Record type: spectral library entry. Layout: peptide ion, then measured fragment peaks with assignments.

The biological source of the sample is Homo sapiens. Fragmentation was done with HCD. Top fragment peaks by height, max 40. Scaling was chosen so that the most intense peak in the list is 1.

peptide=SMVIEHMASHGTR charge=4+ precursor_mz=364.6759
110.071:0.323 H immonium
120.081:0.221
129.102:0.283
143.081:1.000
175.119:0.117 y1
185.165:0.366 int(VI-28)
191.085:0.466 a2
199.180:0.181
203.121:0.160
213.160:0.107 int(VI)
219.080:0.109 b2
221.103:0.117
227.175:0.077
235.627:0.069 y4^2
249.098:0.217 int(EH-18)
267.108:0.219 int(EH)
269.106:0.068 int(HM)
290.146:0.167
299.475:0.117 y8^3
333.187:0.267 y3
336.487:0.114
359.502:0.074
380.185:0.337 y7^2
398.148:0.065 int(EHM)
413.209:0.164 y11^3
448.710:0.531 y8^2
470.268:0.132
497.282:0.071
504.234:0.598
504.729:0.224
513.233:0.320 y9^2
557.280:0.193 y5
569.773:0.236 y10^2
608.318:0.099
617.325:0.163
618.290:0.126
625.341:0.153
628.315:0.455 y6
759.355:0.496 y7
795.445:0.079
Confidence in the match: 0.99

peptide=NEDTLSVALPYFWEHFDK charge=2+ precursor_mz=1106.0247
216.098:0.057 a2
217.082:0.073 int(DT)
229.093:0.128
244.093:0.222 b2
359.120:0.153 b3
409.205:0.082 y3
442.157:0.203 b4-18
460.165:0.231 b4
546.268:0.281 y4
555.242:0.100 b5-18
556.227:0.057 b5-17
573.250:0.085 b5
610.248:0.073
628.257:0.082
642.277:0.087 b6-18
660.281:0.089 b6
675.314:0.143 y5
723.329:0.083
724.322:0.062
741.346:0.078 b7-18
812.382:0.095 b8-18
830.390:0.084 b8
860.360:0.122
861.388:0.198 y6
1007.437:0.107
1008.457:0.134 y7
1032.040:0.166
1032.544:0.283
1122.466:0.098
1129.550:0.061
1268.574:1.000 y9
1381.660:0.346 y10
1452.695:0.470 y11
1551.782:0.176
1552.749:0.126
1638.796:0.293 y13
1751.901:0.056
1752.893:0.073
1883.909:0.074
1967.972:0.064 y16
Confidence in the match: 0.99

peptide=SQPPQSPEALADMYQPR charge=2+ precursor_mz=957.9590
216.098:0.074 b2
226.118:0.039 int(QP)
272.171:0.046 y2
313.151:0.041 b3
323.171:0.062 int(QPP)
333.188:0.029
410.202:0.082 b4
518.241:0.048
520.241:0.062
521.237:0.033 b5-17
694.333:0.092 y5
714.390:0.029
714.881:0.042
716.356:0.076
731.445:0.062
801.880:0.049 y14^2
814.350:0.095
814.853:0.184
850.408:1.000 y15^2
880.400:0.040 y7
935.485:0.041
935.987:0.080
948.978:0.042
993.482:0.040 y8
1006.475:0.034
1007.486:0.038
1026.627:0.029
1051.528:0.039
1064.524:0.030 y9
1202.591:0.031
1290.613:0.175 y11
1294.679:0.030
1295.702:0.031
1377.644:0.078 y12
1393.763:0.033
1394.763:0.047
1428.759:0.037
1445.794:0.193
1602.762:0.059 y14
1699.834:0.029
Confidence in the match: 0.99

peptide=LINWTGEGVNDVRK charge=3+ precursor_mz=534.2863
120.081:0.101
129.102:0.124 y1-18
130.065:0.166
136.076:0.070
147.113:0.098 y1
159.091:0.201 W immonium
173.128:0.102
175.119:0.070
187.144:0.285
199.180:1.000 a2
227.175:0.273 b2
228.134:0.060 int(IN)
244.165:0.068
273.135:0.432 int(NW-28)
284.102:0.095
301.129:0.270 int(NW)
303.213:0.068 y2
341.218:0.087 b3
361.182:0.068
394.225:0.083 y7^2
402.282:0.216 y3
478.276:0.067
487.256:0.115 y9^2
498.243:0.065
517.311:0.067 y4
537.780:0.356 y10^2
569.278:0.075
622.308:0.085 y11-17^2
630.819:0.231 y11^2
631.347:0.257 y5
670.822:0.060
679.331:0.153 y12-17^2
687.840:0.375 y12^2
688.340:0.384 y12^2 isotope
730.424:0.061 y6
744.385:0.091 y13^2
787.440:0.336 y7
916.479:0.090 y8
973.507:0.480 y9
1074.552:0.622 y10
Confidence in the match: 0.99

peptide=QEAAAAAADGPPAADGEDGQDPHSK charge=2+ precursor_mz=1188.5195
234.144:0.072 y2
235.118:0.072 int(PH)
312.118:0.135 b3-17
355.160:0.083 int(PAAD)
383.156:0.567 b4-17
450.248:0.059 y4-18
452.215:0.076 int(PPAAD)
454.193:0.958 b5-17
468.257:0.876 y4
509.237:0.075 int(PPAADG)
525.230:1.000 b6-17
596.266:0.559 b7-17
667.304:0.185 b8-17
760.833:0.434 y15^2
768.364:0.307 y7
789.346:0.262 y16^2
839.342:0.079 b10-17
882.374:0.136 y18^2
883.389:0.121 y8
917.901:0.114 y19^2
953.420:0.104 b11
989.443:0.069
1053.412:0.207
1069.455:0.386 y10
1110.435:0.168
1170.991:0.123
1180.007:0.467 precursor-17^2
1184.479:0.244 y11
1225.451:0.083
1255.517:0.258 y12
1296.501:0.090
1367.523:0.062
1423.608:0.227 y14
1520.659:0.400 y15
1577.684:0.546 y16
1674.690:0.056 y17-18
1692.712:0.296 y17
1763.754:0.229 y18
1834.769:0.177 y19
1905.815:0.077 y20
Confidence in the match: 0.99

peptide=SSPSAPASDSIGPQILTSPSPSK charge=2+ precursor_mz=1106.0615
129.102:0.098 y1-18
136.076:0.102
175.119:0.083
238.119:0.289 int(PSA-18)
256.128:0.068 int(PSA)
302.387:0.133
331.197:0.104 y3
371.155:0.145 int(PASD)
394.171:0.202
412.184:0.390 b5-18
430.195:0.187 b5
515.281:0.199 y5
602.313:0.078 y6
626.277:0.088
703.361:0.186 y7
709.327:0.092
816.435:0.207 y8
891.468:1.000 y18^2
905.454:0.076
926.982:0.074 y19^2
927.484:0.095 y19^2 isotope
1000.464:0.086 b11
1010.041:0.080 y21-18^2
1018.804:0.254
1019.031:0.654 y21^2
1049.529:0.065
1057.526:0.259
1087.505:0.175
1097.024:0.079
1133.950:0.077
1154.638:0.264 y11
1190.629:0.077
1206.492:0.077
1211.673:0.770 y12
1411.768:0.098 y14
1526.772:0.075
1613.843:0.184 y16
1781.938:0.775 y18
1782.899:0.296
2254.930:0.078
Confidence in the match: 0.99